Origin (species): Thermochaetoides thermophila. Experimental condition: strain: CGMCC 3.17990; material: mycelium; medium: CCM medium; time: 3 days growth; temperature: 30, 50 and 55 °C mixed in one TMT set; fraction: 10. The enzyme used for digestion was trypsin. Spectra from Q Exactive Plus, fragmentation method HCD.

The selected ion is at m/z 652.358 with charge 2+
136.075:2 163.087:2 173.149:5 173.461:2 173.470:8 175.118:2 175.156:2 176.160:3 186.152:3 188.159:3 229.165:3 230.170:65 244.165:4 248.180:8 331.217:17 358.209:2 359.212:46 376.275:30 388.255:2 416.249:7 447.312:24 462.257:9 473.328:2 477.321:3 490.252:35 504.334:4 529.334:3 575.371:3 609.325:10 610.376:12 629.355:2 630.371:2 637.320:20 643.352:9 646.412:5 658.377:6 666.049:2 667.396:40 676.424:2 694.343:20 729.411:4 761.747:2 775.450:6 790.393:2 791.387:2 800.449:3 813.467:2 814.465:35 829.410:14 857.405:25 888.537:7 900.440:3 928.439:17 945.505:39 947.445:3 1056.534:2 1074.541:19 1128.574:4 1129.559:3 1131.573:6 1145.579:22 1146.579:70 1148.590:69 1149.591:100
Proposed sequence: [+229.1629]-EMFGYAK[+229.1629] (confidence 0.99)
Chemical formula: C55[13C]8H96N10[15N]2O15S
Monoisotopic mass: 1302.7048 Da
Backbone bonds with an ion: 6 of 6
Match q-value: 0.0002
Precursor neutral mass: 1302.701 Da
Peak assignments:
136.075 2 Y immonium
163.087 2 ?
173.149 5 ?
173.461 2 ?
173.470 8 ?
175.118 2 ?
175.156 2 ?
176.160 3 ?
186.152 3 ?
188.159 3 ?
229.165 3 ?
230.170 65 tag ion
244.165 4 ?
248.180 8 ?
331.217 17 a1
358.209 2 ?
359.212 46 b1
376.275 30 y1
388.255 2 ?
416.249 7 ?
447.312 24 y2
462.257 9 a2
473.328 2 ?
477.321 3 ?
490.252 35 b2
504.334 4 ?
529.334 3 ?
575.371 3 ?
609.325 10 a3
610.376 12 y3
629.355 2 ?
630.371 2 ?
637.320 20 b3
643.352 9 precursor-H2O(2+)
646.412 5 ?
658.377 6 ?
666.049 2 ?
667.396 40 y4
676.424 2 ?
694.343 20 b4
729.411 4 ?
761.747 2 ?
775.450 6 ?
790.393 2 ?
791.387 2 ?
800.449 3 ?
813.467 2 ?
814.465 35 y5
829.410 14 a5
857.405 25 b5
888.537 7 ?
900.440 3 ?
928.439 17 b6
945.505 39 y6
947.445 3 ?
1056.534 2 ?
1074.541 19 ?
1128.574 4 ?
1129.559 3 ?
1131.573 6 ?
1145.579 22 ?
1146.579 70 ?
1148.590 69 ?
1149.591 100 ?
Further peaks fit a co-eluting peptide: [+229.1629]-WIEAAGAK[+229.1629] [z=2] - y3 504.334, b2 529.334, y4 575.371, b3 658.377, b4 729.411, y6 775.450, b5 800.449, y7 888.537